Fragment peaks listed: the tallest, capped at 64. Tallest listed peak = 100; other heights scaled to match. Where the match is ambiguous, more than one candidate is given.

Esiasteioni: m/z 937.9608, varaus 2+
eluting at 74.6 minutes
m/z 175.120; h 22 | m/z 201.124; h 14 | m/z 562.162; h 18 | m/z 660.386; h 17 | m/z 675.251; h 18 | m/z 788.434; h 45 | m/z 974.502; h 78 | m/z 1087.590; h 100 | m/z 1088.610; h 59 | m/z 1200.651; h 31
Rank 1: DDESDLILWESNAIVR, 0.90
Formula: C81H127N21O30 | Calculated monoisotopic mass: 1873.9058 Da | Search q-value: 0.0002 | From protein: Glutathione S-transferase GstB (gstB, P0ACA7) | Location: 58-73 | Residues the ladder does not order: D1-D5, E10-V15
Peak assignments: 175.120: y1, 788.434: y7, 974.502: y8, 1087.590: y9, 1200.651: y10, 562.162: b5, 675.251: b6

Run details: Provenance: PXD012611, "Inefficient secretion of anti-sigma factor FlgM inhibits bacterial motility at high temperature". The sample comes from Escherichia coli. Sample details: run type: fraction series; material: cells; pool: peptides of all growth temperatures (37°C and 42°C); extract: high pH reversed-phase peptide fraction. Peptides were generated by digestion with trypsin. Data acquired on Q Exactive.